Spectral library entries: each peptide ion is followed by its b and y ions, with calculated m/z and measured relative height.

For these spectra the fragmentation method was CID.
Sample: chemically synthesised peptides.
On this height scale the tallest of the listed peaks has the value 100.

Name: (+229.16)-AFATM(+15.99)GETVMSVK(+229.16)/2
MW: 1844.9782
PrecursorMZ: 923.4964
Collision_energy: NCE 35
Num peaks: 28
301.207 27 b1
376.276 100 y1
447.270 8 y6++
448.276 38 b2
475.344 35 y2
519.313 42 b3
562.376 58 y3
620.361 50 b4
664.344 4 y10++
693.417 85 y4
699.862 12 y11++
767.396 27 b5
773.396 8 y12++
792.485 38 y5
824.417 12 b6
893.533 73 y6
953.460 27 b7
1022.575 12 y7
1054.508 15 b8
1079.597 58 y8
1153.576 31 b9
1226.632 15 y9
1284.617 31 b10
1327.680 19 y10
1371.649 19 b11
1398.717 27 y11
1470.717 23 b12
1545.785 19 y12

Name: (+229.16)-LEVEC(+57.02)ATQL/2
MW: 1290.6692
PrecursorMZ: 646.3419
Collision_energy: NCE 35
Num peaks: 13
260.160 17 y2
343.254 97 b1
361.208 17 y3
432.245 3 y4
472.297 10 b2
571.365 97 b3
592.276 13 y5
700.408 27 b4
721.319 7 y6
860.439 17 b5
931.476 70 b6
949.430 100 y8
1032.523 53 b7

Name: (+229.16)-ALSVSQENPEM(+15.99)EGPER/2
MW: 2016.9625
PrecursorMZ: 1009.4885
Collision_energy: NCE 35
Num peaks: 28
301.207 15 b1
401.214 4 y3
414.291 35 b2
458.236 74 y4
501.323 43 b3
587.278 12 y5
600.392 44 b4
602.251 2 y10++
687.424 26 b5
734.314 23 y6
815.482 28 b6
863.356 5 y7
944.525 85 b7
960.409 41 y8
1058.568 100 b8
1074.452 39 y9
1155.621 4 b9
1203.495 16 y10
1284.663 38 b10
1331.553 7 y11
1418.585 39 y12
1431.699 6 b11
1517.654 11 y13
1560.741 24 b12
1604.686 17 y14
1617.763 4 b13
1717.770 8 y15
1843.858 6 b15

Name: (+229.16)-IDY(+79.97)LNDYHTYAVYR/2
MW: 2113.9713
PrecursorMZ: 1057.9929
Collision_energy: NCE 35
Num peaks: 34
338.182 5 y2
343.254 9 b1
437.251 7 y3
458.281 43 b2
508.288 13 y4
671.351 16 y5
672.297 10 b8++
701.311 10 b3
707.841 1 y11++
722.821 3 b9++
772.399 20 y6
804.353 3 b10++
814.395 13 b4
829.356 5 y12++
839.871 8 b11++
886.869 6 y13++
889.405 8 b12++
909.458 26 y7
928.438 15 b5
970.937 9 b13++
1043.465 68 b6
1072.521 100 y8
1187.548 11 y9
1206.528 16 b7
1301.591 14 y10
1343.587 10 b8
1414.675 7 y11
1444.635 1 b9
1607.698 2 b10
1657.705 18 y12
1678.735 5 b11
1772.732 9 y13
1777.804 5 b12
1940.867 5 b13

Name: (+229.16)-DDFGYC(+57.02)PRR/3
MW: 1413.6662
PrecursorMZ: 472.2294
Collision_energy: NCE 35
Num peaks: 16
175.119 17 y1
214.640 3 y3++
294.655 4 y4++
345.197 15 b1
376.187 4 y5++
404.698 6 y6++
428.273 13 y3
460.224 100 b2
478.232 67 y7++
535.745 27 y8++
588.303 4 y4
607.292 10 b3
620.785 36 b8++
664.314 29 b4
827.377 13 b5
987.408 3 b6

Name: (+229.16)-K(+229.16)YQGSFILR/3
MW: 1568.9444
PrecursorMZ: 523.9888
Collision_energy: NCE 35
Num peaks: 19
175.119 16 y1
288.203 1 y2
294.218 9 b1++
375.749 9 b2++
401.287 1 y3
439.779 20 b3++
468.289 4 b4++
492.269 2 y8++
511.805 12 b5++
548.355 2 y4
585.340 100 b6++
587.428 2 b1
635.388 2 y5
641.882 89 b7++
692.409 19 y6
698.424 60 b8++
820.468 5 y7
983.531 7 y8
1169.672 2 b6

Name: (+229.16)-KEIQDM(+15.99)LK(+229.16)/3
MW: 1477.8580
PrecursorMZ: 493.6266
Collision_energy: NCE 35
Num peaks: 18
244.158 2 b2++
300.700 5 b3++
318.701 9 y3++
358.265 1 b1
364.729 11 b4++
376.276 100 y1
422.242 16 b5++
440.244 24 y5++
487.308 34 b2
489.360 19 y2
496.786 1 y6++
552.302 75 b7++
561.307 2 y7++
600.392 19 b3
636.395 7 y3
728.450 17 b4
751.422 16 y4
843.477 3 b5

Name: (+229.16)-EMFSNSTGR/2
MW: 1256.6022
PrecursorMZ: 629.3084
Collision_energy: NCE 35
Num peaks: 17
232.140 5 y2
311.151 6 y6++
333.188 5 y3
359.213 53 b1
420.220 13 y4
450.206 4 y8++
490.253 51 b2
534.263 10 y5
621.295 100 y6
637.322 24 b3
724.354 21 b4
768.363 40 y7
838.397 35 b5
899.404 73 y8
925.429 23 b6
1026.476 19 b7
1083.498 29 b8

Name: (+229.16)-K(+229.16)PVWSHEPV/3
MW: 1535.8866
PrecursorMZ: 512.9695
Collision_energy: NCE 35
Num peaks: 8
215.139 15 y2
294.218 1 b1++
392.278 2 b3++
485.318 1 b4++
528.834 3 b5++
587.428 1 b1
597.363 16 b6++
661.885 100 b7++

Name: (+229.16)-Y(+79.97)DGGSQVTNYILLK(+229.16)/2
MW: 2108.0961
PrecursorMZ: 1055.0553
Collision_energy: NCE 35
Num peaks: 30
376.276 36 y1
473.200 11 b1
489.360 21 y2
547.345 1 y7++
588.227 52 b2
602.444 25 y3
645.248 4 b3
702.270 6 b4
704.424 5 y10++
715.528 13 y4
761.446 3 y12++
789.302 3 b5
818.959 2 y13++
878.591 17 y5
917.360 11 b6
992.634 38 y6
1016.429 100 b7
1093.682 20 y7
1117.476 4 b8
1192.750 9 y8
1231.519 8 b9
1320.809 5 y9
1394.583 9 b10
1407.841 5 y10
1464.862 5 y11
1507.667 16 b11
1521.884 30 y12
1620.751 9 b12
1636.911 11 y13
1733.835 12 b13

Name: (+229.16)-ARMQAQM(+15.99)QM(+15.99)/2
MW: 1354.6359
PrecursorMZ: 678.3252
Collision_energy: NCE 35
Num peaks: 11
441.147 7 y3
458.255 13 b6++
531.773 13 b7++
588.349 7 b3
595.802 100 b8++
640.243 7 y5
716.407 20 b4
787.445 13 b5
899.342 7 y7
915.503 27 b6
1062.539 13 b7

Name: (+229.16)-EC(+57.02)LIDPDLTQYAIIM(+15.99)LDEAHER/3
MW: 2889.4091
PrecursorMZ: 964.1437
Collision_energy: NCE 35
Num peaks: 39
304.162 4 y2
359.213 4 b1
435.209 2 y7++
441.220 11 y3
508.727 2 y8++
512.258 15 y4
519.243 4 b2
565.269 4 y9++
621.811 2 y10++
632.328 5 b3
641.300 24 y5
657.330 4 y11++
738.861 5 y12++
745.412 36 b4
756.327 29 y6
802.891 7 y13++
853.414 5 y14++
860.439 100 b5
869.411 25 y7
909.956 9 y15++
957.491 2 b6
1016.447 89 y8
1072.518 29 b7
1073.510 15 y18++
1129.531 51 y9
1130.052 25 y19++
1185.602 24 b8
1186.594 11 y20++
1242.615 25 y10
1266.609 5 y21++
1286.650 9 b9
1294.135 16 b20++
1313.652 25 y11
1358.656 20 b21++
1414.708 11 b10
1476.715 11 y12
1577.772 7 b11
1648.809 9 b12
1761.893 7 b13

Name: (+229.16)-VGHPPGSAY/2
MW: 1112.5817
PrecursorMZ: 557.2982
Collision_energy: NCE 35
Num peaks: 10
310.690 1 b4++
329.239 2 b1
386.260 4 b2
387.727 6 b6++
431.243 10 b7++
466.761 25 b8++
494.225 9 y5
523.319 100 b3
591.277 100 y6
620.372 4 b4

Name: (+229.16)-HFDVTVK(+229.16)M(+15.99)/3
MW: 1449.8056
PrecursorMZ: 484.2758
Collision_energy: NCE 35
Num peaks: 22
166.053 10 y1
262.159 4 y2++
311.693 11 y3++
315.166 18 b3++
362.217 23 y4++
364.700 28 b4++
367.229 3 b1
411.751 5 y5++
415.224 48 b5++
464.758 15 b6++
469.265 3 y6++
514.298 1 b2
523.311 100 y2
542.799 1 y7++
622.380 23 y3
629.324 10 b3
643.387 89 b7++
723.427 12 y4
728.393 18 b4
822.496 1 y5
829.441 10 b5
928.509 2 b6